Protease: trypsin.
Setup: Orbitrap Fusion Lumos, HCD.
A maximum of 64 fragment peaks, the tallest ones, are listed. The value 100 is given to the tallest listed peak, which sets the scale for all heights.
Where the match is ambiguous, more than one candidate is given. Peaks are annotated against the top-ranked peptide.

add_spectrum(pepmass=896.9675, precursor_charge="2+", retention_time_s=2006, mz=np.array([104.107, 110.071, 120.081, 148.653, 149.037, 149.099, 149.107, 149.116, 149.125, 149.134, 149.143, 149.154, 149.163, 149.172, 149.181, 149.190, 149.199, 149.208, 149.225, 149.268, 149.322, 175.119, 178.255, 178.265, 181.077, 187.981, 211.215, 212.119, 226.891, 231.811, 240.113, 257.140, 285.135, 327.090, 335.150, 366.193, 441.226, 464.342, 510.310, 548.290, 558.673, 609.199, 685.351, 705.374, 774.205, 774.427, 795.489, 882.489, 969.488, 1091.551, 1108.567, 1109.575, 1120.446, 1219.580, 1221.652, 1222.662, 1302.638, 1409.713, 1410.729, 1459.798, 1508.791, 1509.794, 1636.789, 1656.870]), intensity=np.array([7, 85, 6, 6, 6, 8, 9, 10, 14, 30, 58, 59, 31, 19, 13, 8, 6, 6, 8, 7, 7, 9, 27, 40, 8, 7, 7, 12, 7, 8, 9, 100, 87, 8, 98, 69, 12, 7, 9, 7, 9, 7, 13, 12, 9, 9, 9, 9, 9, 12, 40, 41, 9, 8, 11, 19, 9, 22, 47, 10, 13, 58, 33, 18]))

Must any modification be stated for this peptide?
Yes, the following: a TMTpro tag on K9 and carbamidomethylation on C11.

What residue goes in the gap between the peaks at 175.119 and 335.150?
Gap: 160.031 | Match: cysteine (C) with carbamidomethylation | Residue mass: 160.031

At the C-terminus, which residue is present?
R (arginine).

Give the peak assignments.
175.119  y1 +R
335.150  y2 +C[Carbamidomethyl]
882.489  y4 +K[TMTpro]D
1108.567  y6 +PE
1221.652  y7 +L
1409.713  y9 +GM
705.374  y9++
1508.791  y10 +V
285.135  b2 +HF
441.226  b4 +VG
685.351  b6 +ML
1091.551  y6-NH3
366.193  b3-H2O
257.140  a2
774.427  internal PEK[TMTpro]D
110.071  imm. H
120.081  imm. F
1109.575  y6 isotope

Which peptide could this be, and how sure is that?
1. HFVGMLPEK[TMTpro]DC[Carbamidomethyl]R (99%)

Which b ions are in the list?
b2, b4 and b6.